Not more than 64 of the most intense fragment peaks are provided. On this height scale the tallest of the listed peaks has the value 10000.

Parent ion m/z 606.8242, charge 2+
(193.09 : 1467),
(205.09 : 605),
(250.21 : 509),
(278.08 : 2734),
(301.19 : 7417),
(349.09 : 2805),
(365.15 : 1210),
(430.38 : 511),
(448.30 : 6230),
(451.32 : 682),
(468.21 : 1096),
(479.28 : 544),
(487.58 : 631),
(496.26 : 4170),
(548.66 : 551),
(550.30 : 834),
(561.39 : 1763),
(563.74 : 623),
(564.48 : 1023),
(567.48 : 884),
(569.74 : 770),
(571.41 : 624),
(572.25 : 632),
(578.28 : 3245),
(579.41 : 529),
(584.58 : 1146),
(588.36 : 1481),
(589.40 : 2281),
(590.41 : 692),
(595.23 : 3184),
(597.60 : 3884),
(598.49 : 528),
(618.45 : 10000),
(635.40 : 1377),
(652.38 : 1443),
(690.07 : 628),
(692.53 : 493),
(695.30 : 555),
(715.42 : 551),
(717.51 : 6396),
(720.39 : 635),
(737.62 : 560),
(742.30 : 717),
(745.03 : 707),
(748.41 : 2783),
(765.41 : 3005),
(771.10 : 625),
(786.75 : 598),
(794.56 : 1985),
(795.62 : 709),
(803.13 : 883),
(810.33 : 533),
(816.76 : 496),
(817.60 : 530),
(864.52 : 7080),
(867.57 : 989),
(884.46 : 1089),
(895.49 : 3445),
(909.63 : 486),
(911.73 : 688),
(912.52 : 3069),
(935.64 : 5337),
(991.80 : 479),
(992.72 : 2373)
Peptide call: (+57.02)-YGAFVGLFPGK - 0.75; or none of these - 0.25
Precursor neutral mass: 1211.634 Da
Fragment matches: 301.19 -> y3+, 448.30 -> y4+, 561.39 -> y5+, 618.45 -> y6+, 717.51 -> y7+, 864.52 -> y8+, 935.64 -> y9+, 992.72 -> y10+, 278.08 -> b2+, 349.09 -> b3+, 496.26 -> b4+, 595.23 -> b5+, 652.38 -> b6+, 765.41 -> b7+, 912.52 -> b8+, 430.38 -> y4-H2O+, 479.28 -> b4-NH3+, 193.09 -> a1+, 250.21 -> a2+, 884.46 -> a8+, 468.21 -> a4+ or y9++, 597.60 -> p-H2O++

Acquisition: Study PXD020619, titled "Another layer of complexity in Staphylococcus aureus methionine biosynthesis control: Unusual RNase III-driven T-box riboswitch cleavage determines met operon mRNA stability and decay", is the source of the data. Derived from Staphylococcus aureus subsp. aureus str. Newman. Conditions of this sample: strain: Newman; material: cells; medium: chemically defined medium without methionine; treatment: methionine addition after methionine deprivation; dose: 10 mM methionine; time: 60 min after methionine addition; method: Orbitrap Elite, label-free. The enzyme used for digestion was trypsin. Fragmentation method: CID. The fragment scans are low resolution (about ±0.5 m/z).